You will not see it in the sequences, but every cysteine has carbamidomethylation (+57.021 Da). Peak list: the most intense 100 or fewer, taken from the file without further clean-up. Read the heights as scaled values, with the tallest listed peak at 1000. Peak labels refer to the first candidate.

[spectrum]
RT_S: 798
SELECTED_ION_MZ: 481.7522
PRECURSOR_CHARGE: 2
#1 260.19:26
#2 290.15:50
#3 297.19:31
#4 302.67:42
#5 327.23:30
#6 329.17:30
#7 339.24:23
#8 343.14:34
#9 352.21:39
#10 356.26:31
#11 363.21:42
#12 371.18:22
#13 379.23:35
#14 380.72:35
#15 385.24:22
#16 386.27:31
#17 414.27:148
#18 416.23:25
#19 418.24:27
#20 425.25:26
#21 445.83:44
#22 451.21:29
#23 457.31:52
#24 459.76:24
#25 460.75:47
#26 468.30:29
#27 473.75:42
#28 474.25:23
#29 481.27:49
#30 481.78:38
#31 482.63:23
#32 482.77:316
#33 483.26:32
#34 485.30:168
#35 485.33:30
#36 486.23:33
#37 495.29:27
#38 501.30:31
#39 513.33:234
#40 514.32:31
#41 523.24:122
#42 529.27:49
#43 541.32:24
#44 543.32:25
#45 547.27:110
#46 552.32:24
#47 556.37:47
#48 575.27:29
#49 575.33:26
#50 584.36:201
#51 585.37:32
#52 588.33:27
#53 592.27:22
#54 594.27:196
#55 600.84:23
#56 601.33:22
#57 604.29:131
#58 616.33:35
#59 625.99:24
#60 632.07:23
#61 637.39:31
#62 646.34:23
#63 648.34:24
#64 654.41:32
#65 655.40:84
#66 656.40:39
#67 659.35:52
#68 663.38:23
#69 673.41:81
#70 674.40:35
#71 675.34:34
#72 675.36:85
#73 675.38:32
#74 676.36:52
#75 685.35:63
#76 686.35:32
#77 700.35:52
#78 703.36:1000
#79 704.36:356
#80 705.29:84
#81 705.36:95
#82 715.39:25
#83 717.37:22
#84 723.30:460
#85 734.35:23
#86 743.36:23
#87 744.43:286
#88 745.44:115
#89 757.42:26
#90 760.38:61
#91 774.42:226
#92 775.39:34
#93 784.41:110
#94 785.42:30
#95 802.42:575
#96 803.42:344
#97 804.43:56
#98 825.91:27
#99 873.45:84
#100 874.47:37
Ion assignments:
m/z 260.19: y_3
m/z 416.23: y_5
m/z 673.41: y_7
m/z 744.43: y_8
m/z 290.15: b_3
m/z 418.24: b_4
m/z 547.27: b_5
m/z 604.29: b_6
m/z 703.36: b_7
m/z 802.42: b_8
m/z 873.45: b_9
m/z 655.40: y_7-H2O
m/z 529.27: b_5-H2O
m/z 685.35: b_7-H2O
m/z 784.41: b_8-H2O
m/z 675.36: a_7
m/z 774.42: a_8
m/z 674.40: y_7 isotope
m/z 704.36: b_7 isotope
m/z 745.44: y_8 isotope
m/z 803.42: b_8 isotope
m/z 874.47: b_9 isotope
Suggested sequence: SMAKEGVVAA
Probability: 99%
Runners-up: nothing close
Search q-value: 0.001
Protein match: Beta-synuclein (SNCB, Q16143)
Position in protein: 9-18
Protein's organism: Homo sapiens
Observed mass: 961.490 Da
Order taken from the database: S1-M2

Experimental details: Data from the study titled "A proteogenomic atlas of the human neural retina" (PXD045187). organism=Homo sapiens. The sample: material: neural retina; clinical group: healthy (no visual impairment). enzyme=chymotrypsin. Acquisition was done on timsTOF Pro 2. Fragment masses are of low resolution, good to about 0.5 m/z.